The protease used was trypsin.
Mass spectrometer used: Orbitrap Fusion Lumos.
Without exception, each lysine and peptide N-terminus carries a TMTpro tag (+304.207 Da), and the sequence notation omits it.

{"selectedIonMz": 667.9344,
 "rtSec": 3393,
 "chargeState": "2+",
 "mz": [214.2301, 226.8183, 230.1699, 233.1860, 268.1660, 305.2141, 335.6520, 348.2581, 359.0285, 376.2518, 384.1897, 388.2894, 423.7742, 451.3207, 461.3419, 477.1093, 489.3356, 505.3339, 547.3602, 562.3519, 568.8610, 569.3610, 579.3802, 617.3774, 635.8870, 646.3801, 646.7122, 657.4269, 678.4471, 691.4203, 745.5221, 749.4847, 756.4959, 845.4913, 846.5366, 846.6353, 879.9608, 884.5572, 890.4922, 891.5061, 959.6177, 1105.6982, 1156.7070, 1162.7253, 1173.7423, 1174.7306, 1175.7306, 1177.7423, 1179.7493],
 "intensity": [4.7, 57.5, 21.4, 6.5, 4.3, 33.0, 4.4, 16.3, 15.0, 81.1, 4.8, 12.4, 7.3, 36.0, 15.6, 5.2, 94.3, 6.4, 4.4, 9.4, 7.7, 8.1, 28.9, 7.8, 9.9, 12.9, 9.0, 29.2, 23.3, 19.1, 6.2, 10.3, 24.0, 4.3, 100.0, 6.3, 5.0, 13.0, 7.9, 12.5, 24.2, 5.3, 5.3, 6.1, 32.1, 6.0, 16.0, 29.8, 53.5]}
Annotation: y5 = 846.5366 | b2 = 489.3356 | b1 = 376.2518 | y1 = 451.3207 | intact tag = 305.2141 | b4 = 657.4269 | y2 = 579.3802 | y6 = 959.6177 | b5 = 756.4959 | y3 = 678.4471 | a1 = 348.2581 | a2 = 461.3419 | b6 = 884.5572 | y4 = 749.4847 | y2-NH3 = 562.3519 | y5^2 = 423.7742 | internal PAV = 268.1660
Rank 1: ALPAVQK (prob. 99%)
Chemical formula: C49[13C]14H109N11[15N]4O15 | Precursor error: -2.7 ppm | Matched intensity: 57% | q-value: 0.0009 | Neutral mass: 1333.854 Da | Residues the ladder does not order: none